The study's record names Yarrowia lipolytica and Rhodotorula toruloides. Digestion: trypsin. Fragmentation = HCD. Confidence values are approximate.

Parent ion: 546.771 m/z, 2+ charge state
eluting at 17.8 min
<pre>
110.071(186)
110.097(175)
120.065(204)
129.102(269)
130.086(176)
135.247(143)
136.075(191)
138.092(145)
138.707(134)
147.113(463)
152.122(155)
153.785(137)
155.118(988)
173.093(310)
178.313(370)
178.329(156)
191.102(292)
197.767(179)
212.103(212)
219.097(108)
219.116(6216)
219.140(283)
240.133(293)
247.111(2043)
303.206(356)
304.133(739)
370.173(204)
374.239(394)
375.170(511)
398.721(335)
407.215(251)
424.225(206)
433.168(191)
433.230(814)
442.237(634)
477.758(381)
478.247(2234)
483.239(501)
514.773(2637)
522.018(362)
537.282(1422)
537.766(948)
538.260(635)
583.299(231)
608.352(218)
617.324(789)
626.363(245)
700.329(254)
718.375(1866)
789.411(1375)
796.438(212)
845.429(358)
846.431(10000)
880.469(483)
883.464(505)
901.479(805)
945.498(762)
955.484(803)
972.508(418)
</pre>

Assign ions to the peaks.
147.113: y1+ +K
303.206: y3+ +GV
374.239: y4+ +A
617.324: y6+ +NE
718.375: y7+ +T
789.411: y8+ +A
846.431: y9+ +G
945.498: y10+ +V
247.111: b2+ +M(+15.99)V
304.133: b3+ +G
375.170: b4+ +A
129.102: y1-H2O+
130.086: y1-NH3+
240.133: b3-CH4SO+
219.116: a2+
514.773: parent-CH4SO++
537.766: parent-H2O++
538.260: parent-NH3++
173.093: int AT

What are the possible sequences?
1) M(+15.99)VGATNEAGVK, probability 0.99

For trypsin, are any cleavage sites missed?
Missed sites: 0.

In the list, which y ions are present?
y1, y3, y4, y6, y7, y8, y9 and y10.

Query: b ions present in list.
b2, b3 and b4.